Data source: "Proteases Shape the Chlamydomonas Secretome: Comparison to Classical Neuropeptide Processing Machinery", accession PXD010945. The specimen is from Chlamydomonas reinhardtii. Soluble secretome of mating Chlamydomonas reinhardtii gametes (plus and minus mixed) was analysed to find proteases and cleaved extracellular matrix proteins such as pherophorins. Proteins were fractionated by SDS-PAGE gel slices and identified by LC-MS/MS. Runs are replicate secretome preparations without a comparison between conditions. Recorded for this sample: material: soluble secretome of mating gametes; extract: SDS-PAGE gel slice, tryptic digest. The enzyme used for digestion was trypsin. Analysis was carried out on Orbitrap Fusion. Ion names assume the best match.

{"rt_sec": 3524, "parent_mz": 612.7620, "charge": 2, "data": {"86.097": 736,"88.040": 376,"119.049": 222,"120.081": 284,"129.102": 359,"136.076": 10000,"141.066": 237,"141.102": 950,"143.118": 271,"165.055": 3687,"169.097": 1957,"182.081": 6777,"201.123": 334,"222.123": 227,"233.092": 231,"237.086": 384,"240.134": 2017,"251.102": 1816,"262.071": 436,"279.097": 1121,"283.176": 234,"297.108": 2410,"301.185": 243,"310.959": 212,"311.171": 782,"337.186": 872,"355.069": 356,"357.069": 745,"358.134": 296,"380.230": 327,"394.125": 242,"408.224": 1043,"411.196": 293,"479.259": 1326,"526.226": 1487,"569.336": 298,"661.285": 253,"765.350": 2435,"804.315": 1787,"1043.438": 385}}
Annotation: 88.040 (imm. D); 136.076 (imm. Y); 141.102 (a(2)); 169.097 (b(2)); 182.081 (y(1)); 222.123 (b(3)-H2O); 240.134 (b(3)); 279.097 (y(2)-H2O); 297.108 (y(2)); 311.171 (internal APAA); 337.186 (b(4)); 380.230 (a(5)); 394.125 (internal DYD); 408.224 (b(5)); 411.196 (internal PAAGGG); 479.259 (b(6)); 765.350 (b(10)); 1043.438 (b(12))
Interpretation: APAPAAGGGDYDY
ID confidence: 99%
Molecular formula: C54H73N13O20; Intensity explained: 69%; Cleavages seen: 8 of 12; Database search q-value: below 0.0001; Species: Chlamydomonas reinhardtii